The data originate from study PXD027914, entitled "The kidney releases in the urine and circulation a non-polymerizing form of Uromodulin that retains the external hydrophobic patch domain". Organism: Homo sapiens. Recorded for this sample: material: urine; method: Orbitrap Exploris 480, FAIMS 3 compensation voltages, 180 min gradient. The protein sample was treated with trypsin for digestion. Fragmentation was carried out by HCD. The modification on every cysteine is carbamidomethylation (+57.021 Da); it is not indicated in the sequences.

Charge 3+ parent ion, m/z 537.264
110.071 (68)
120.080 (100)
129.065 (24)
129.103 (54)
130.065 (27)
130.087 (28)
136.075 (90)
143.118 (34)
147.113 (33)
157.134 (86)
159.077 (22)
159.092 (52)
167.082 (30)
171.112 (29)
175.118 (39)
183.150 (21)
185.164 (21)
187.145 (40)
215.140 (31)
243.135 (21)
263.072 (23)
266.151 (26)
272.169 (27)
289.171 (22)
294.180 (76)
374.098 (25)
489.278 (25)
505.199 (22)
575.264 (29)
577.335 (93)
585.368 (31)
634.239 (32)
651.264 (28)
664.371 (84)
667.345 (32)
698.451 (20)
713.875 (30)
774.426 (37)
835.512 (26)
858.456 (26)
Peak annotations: 147.113 y1, 294.180 y2, 577.335 y5, 289.171 y5++, 664.371 y6, 243.135 b2, 505.199 b4, 634.239 b5, 129.103 y1-H2O, 130.087 y1-NH3, 215.140 a2, 120.080 imm. F
Likeliest peptide: LEDM(ox)EQALSPSVFK [very high, 99%]
Modified residues: oxidation on M4 | Monoisotopic mass: 1608.7705 Da | Bond coverage: 7 of 13 | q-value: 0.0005 | Residues the ladder does not order: L1-E2, D3-M4, Q6-L8, P10-V12